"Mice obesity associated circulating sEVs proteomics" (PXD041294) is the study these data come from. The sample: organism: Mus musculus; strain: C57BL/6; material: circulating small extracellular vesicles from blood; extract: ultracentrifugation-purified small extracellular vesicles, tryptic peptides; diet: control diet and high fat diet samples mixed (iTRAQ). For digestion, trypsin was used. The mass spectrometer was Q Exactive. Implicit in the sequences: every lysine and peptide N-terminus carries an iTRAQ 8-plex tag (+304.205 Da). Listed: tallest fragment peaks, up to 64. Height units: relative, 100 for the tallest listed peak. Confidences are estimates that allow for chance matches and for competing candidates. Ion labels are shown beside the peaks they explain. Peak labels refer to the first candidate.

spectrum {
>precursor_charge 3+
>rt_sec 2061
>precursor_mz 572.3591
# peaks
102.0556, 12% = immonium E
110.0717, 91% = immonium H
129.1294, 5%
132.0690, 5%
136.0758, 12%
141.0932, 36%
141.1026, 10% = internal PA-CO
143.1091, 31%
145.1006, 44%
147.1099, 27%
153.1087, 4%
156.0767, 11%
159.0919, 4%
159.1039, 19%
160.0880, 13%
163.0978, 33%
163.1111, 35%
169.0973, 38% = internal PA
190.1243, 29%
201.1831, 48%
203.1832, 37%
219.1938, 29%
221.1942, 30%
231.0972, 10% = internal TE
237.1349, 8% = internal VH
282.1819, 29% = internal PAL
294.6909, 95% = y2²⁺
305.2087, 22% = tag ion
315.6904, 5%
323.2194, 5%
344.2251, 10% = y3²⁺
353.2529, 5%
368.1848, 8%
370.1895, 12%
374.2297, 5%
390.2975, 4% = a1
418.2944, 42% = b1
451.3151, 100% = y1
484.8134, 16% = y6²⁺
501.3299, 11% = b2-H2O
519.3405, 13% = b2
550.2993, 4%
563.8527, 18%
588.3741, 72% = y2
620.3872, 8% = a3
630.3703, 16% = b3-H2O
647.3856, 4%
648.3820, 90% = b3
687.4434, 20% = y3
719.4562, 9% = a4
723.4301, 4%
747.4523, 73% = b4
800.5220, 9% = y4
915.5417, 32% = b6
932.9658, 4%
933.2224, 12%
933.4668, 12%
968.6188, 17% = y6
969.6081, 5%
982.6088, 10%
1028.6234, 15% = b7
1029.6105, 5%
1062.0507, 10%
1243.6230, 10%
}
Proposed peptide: LTEVPALVHK
Probability: 99%
Lower-ranked matches: n/a
Elemental formula: C65[13C]14H135N19[15N]2O20 | Calculated monoisotopic mass: 1714.0603 Da | Error: -2.8 ppm | Cleavages seen: 8 of 9 | Order taken from the database: P5-A6